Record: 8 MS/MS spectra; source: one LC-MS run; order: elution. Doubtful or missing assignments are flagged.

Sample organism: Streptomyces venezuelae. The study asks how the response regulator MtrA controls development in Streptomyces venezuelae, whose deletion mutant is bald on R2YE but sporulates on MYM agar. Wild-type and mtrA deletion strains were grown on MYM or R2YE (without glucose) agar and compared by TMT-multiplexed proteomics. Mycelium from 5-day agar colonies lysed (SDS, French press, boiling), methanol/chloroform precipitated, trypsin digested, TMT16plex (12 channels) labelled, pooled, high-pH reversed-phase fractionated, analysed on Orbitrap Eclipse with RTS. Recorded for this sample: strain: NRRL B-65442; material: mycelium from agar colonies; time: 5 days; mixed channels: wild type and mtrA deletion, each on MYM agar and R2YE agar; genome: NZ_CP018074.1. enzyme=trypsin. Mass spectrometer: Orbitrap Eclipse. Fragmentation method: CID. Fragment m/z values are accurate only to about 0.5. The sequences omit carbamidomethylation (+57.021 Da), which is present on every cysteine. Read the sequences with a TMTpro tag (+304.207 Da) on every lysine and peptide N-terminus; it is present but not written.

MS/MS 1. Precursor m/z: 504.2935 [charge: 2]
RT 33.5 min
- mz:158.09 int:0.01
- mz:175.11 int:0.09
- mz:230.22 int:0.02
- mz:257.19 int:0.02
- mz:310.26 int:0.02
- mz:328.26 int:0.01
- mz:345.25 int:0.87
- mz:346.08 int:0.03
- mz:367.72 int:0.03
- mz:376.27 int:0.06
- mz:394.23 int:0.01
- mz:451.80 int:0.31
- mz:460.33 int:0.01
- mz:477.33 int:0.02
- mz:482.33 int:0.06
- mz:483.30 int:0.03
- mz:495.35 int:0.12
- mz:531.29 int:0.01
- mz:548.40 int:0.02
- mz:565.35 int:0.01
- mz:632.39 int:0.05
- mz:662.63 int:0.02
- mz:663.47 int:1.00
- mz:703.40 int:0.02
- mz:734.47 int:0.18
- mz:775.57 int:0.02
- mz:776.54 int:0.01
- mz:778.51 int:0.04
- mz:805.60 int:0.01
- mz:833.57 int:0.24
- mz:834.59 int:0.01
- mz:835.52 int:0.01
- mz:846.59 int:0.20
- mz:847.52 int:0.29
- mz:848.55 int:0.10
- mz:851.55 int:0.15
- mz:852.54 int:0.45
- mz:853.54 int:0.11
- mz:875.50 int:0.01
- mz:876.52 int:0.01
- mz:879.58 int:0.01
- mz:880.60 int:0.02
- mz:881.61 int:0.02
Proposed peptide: ATADAVR (high)
Annotated peaks: y(1) = 175.11 | y(3) = 345.25 | y(6) = 632.39 | b(1) = 376.27 | b(2) = 477.33 | b(3) = 548.40 | b(4) = 663.47 | b(5) = 734.47 | b(6) = 833.57 | prec-H2O(2+) = 495.35 | b(6) isotope = 834.59

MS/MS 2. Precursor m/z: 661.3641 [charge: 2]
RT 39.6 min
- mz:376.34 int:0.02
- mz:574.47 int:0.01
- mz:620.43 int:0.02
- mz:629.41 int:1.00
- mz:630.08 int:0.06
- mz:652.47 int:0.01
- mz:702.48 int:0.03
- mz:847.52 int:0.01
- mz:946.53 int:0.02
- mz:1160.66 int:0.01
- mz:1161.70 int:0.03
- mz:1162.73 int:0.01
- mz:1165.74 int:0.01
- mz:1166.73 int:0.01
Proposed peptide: AVVQPGGSM(+15.99)R (high)
Annotated peaks: y(6) = 620.43 | b(1) = 376.34 | b(3) = 574.47 | b(4) = 702.48

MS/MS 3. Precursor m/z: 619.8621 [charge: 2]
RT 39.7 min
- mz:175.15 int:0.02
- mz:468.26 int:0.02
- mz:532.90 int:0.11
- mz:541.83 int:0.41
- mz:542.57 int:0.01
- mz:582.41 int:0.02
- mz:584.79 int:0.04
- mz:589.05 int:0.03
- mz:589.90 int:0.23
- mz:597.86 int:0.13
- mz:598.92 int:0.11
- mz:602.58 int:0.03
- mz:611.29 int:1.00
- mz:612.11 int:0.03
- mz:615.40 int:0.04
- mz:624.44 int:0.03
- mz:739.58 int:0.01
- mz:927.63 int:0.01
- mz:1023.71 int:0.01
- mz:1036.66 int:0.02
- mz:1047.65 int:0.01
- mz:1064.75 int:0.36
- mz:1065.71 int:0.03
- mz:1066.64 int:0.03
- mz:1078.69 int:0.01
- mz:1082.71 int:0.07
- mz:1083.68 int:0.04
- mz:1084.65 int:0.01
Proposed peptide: no reliable match

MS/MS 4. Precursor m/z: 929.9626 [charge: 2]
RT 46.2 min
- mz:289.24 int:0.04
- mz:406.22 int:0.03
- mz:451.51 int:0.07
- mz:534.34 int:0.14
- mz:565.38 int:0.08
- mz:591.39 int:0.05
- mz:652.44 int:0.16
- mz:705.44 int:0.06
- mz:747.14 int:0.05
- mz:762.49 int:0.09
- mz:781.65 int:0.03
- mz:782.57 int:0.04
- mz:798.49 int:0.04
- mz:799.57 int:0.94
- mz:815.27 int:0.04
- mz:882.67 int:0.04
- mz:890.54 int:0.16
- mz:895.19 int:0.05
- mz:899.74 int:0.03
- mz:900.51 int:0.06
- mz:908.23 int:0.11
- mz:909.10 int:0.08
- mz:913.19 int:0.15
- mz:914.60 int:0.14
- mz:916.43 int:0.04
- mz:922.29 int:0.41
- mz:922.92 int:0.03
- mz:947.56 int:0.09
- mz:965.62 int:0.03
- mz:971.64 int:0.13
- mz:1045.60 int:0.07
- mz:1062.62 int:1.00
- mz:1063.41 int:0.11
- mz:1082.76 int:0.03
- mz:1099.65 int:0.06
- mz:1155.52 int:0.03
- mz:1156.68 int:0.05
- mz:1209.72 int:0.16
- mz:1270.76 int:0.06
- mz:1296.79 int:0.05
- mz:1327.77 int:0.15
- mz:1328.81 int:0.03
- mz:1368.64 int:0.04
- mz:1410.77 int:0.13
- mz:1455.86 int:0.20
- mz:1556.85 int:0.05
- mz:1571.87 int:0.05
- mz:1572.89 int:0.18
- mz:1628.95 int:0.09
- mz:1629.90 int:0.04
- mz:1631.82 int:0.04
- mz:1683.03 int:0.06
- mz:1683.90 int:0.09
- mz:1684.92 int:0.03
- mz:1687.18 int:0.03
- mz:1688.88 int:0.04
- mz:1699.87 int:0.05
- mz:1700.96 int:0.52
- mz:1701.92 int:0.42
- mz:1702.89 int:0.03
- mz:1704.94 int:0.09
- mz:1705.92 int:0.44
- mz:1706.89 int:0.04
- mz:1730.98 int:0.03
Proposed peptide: no reliable match

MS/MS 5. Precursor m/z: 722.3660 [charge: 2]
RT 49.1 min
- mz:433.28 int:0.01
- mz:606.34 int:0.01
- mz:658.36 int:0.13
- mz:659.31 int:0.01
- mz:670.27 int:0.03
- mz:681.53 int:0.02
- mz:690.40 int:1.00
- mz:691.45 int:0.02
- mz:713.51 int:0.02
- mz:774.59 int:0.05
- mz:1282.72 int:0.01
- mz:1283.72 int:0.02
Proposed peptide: QLLDM(+15.99)SGGM(+15.99)R (high)
Annotated peaks: y(6) = 670.27 | b(1) = 433.28 | b(4) = 774.59 | prec-H2O(2+) = 713.51

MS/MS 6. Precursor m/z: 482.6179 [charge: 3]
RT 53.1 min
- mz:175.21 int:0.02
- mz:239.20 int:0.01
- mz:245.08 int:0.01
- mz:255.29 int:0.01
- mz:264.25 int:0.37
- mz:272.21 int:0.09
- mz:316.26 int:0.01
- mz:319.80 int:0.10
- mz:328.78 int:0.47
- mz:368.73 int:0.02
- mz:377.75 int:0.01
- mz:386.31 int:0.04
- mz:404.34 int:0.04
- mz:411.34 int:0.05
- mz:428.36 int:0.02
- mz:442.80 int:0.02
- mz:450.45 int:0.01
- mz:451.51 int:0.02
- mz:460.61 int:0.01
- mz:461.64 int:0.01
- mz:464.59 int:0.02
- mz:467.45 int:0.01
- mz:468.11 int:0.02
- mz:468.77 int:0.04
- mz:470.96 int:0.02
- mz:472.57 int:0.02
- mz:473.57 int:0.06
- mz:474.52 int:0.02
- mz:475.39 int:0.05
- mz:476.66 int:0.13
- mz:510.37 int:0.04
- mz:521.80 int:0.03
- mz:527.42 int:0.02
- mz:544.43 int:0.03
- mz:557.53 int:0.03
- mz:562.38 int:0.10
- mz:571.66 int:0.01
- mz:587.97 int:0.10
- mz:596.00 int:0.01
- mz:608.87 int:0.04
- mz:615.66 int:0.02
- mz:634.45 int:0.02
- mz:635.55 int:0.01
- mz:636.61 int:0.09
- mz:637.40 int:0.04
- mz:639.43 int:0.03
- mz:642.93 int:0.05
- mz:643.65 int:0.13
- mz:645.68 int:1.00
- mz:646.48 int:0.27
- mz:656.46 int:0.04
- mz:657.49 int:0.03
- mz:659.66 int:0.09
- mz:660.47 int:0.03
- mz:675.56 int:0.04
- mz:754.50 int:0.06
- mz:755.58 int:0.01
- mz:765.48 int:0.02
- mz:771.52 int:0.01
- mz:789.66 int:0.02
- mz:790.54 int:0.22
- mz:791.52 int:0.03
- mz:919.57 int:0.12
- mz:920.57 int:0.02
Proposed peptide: VASEVVREPR (high)
Annotated peaks: y(1) = 175.21 | y(2) = 272.21 | y(5) = 656.46 | y(5)(2+) = 328.78 | y(9)(2+) = 521.80 | b(1) = 404.34 | b(2) = 475.39 | b(3) = 562.38 | b(5) = 790.54 | b(8)(2+) = 587.97 | b(9)(2+) = 636.61 | y(5)-NH3 = 639.43 | y(5)-H2O(2+) = 319.80 | b(3)-H2O = 544.43 | prec-H2O(3+) = 476.66 | b(5) isotope = 791.52

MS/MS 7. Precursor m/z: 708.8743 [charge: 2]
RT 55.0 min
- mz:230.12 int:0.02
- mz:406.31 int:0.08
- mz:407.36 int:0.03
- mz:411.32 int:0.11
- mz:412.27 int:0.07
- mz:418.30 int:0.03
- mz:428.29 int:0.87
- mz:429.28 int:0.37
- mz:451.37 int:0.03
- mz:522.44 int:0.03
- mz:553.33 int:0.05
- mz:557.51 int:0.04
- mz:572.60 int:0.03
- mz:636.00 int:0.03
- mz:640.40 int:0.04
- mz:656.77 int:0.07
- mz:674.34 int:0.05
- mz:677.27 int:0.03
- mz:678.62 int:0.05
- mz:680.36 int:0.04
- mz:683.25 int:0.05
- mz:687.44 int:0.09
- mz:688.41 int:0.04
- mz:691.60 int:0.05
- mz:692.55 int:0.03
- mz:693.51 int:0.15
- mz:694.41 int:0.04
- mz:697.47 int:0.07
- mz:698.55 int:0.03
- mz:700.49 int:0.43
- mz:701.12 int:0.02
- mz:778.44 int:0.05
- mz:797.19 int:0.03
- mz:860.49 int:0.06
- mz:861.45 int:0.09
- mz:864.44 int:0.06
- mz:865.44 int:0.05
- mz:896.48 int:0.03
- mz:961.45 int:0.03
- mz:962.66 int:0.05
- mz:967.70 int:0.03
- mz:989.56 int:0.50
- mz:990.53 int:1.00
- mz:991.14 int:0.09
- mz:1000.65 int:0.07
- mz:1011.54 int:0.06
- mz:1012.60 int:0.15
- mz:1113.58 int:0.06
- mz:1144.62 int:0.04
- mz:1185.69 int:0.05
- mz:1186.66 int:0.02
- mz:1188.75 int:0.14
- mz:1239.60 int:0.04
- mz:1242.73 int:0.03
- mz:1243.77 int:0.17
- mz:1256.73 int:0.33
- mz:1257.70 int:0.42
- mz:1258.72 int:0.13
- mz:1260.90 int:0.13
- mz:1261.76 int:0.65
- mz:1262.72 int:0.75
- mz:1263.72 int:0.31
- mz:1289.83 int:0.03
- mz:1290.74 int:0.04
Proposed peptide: TFSGYEPGVR (high)
Annotated peaks: y(4) = 428.29 | y(5) = 557.51 | y(8) = 864.44 | y(9) = 1011.54 | b(1) = 406.31 | b(2) = 553.33 | b(3) = 640.40 | b(4) = 697.47 | b(5) = 860.49 | b(6) = 989.56 | b(9) = 1242.73 | y(4)-NH3 = 411.32 | b(4) isotope = 698.55

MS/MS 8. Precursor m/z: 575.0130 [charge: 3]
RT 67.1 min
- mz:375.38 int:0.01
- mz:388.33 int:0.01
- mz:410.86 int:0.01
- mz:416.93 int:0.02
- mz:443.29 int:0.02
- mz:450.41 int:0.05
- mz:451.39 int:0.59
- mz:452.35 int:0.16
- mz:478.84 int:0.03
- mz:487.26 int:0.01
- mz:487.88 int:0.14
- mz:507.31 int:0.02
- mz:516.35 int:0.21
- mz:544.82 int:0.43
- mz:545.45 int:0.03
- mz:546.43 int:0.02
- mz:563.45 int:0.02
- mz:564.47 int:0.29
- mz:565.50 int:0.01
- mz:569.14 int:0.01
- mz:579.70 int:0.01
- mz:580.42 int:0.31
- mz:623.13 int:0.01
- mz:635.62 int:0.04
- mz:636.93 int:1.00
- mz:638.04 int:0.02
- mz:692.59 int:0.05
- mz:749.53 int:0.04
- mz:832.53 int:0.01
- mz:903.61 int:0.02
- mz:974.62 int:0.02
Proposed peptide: TGTLQPEQLK (moderate)
Annotated peaks: y(1) = 451.39 | y(3) = 692.59 | b(7)(2+) = 516.35 | b(9)(2+) = 636.93 | y(2) or b(3) = 564.47 | y(7)(2+) or b(8)(2+) = 580.42 | y(1) isotope = 452.35